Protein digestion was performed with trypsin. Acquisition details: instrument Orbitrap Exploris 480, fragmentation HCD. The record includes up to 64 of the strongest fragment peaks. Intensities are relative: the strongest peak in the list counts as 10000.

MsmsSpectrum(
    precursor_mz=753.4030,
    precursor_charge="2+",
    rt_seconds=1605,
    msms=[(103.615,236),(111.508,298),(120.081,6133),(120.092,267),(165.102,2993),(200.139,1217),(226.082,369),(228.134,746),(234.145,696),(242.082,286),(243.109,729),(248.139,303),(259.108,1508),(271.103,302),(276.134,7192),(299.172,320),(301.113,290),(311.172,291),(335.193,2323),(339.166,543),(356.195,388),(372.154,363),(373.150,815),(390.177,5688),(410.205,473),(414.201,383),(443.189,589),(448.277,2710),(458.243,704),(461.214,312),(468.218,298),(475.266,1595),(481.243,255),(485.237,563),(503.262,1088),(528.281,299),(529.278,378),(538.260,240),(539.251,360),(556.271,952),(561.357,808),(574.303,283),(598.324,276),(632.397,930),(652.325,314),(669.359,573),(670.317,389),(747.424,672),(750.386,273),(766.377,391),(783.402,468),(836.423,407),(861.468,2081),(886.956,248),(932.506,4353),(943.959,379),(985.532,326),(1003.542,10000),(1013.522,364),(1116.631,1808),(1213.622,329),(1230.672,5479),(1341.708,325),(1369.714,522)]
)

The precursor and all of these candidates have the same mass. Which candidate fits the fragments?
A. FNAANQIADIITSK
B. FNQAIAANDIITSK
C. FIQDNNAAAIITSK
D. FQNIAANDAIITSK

D; FQNIAANDAIITSK. In terms of matched b and y ions, the counts are 5 for A, 10 for B, 5 for C and 15 for D.

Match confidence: near certain
Assignments: immonium F = 120.081, internal NI-CO = 200.139, internal NI = 228.134, y2 = 234.145, internal QN = 243.109, a2 = 248.139, b2-NH3 = 259.108, b2 = 276.134, internal NIA = 299.172, internal AND = 301.113, y3 = 335.193, internal QNI = 356.195, internal AAND = 372.154, b3-NH3 = 373.150, b3 = 390.177, internal NDAI = 414.201, y4 = 448.277, y9-NH3++ = 458.243, a4 = 475.266, b4 = 503.262, y5 = 561.357, b5 = 574.303, y6 = 632.397, y7 = 747.424, y8 = 861.468, y9 = 932.506, y10-H2O = 985.532, y10 = 1003.542, y11 = 1116.631, y12 = 1230.672, y13-NH3 = 1341.708